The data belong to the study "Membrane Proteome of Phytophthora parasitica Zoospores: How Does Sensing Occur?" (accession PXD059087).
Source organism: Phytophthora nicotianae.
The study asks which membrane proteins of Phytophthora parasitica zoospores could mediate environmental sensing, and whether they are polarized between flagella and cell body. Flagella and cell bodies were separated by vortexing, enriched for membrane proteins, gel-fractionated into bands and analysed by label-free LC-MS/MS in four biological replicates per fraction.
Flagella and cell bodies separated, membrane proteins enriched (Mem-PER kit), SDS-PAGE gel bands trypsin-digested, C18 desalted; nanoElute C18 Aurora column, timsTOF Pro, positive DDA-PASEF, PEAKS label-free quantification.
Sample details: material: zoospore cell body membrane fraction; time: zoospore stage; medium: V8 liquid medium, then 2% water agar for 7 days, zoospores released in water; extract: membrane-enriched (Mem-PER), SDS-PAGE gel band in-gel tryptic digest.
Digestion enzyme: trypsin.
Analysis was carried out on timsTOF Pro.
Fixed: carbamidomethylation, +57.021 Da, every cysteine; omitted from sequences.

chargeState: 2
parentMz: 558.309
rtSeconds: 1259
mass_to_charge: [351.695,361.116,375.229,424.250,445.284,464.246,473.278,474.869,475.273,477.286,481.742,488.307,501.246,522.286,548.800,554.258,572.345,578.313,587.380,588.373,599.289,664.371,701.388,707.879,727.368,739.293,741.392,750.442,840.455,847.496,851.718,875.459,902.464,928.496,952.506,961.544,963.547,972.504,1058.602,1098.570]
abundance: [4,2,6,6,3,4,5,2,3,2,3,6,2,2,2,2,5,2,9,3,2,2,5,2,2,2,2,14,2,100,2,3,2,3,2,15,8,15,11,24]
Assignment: GPNPYVIVEK [0.99]
Modifications: none | Chemical formula: C52H82N12O15 | Theoretical neutral mass: 1114.6023 Da | Explained intensity: 64% | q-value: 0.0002 | Precursor neutral mass: 1114.603 Da | Termini: one end was not made by the enzyme | Order not shown by the fragments: E9-K10
Peak annotations: y7 847.496; y8 961.544; y6 750.442; y9 1058.602; y5 587.380; y4 488.307; y3 375.229; y7^2 424.250; int PYVI 473.278; int PYVIV 572.345; int PYVIVE 701.388; b8 840.455; b7 741.392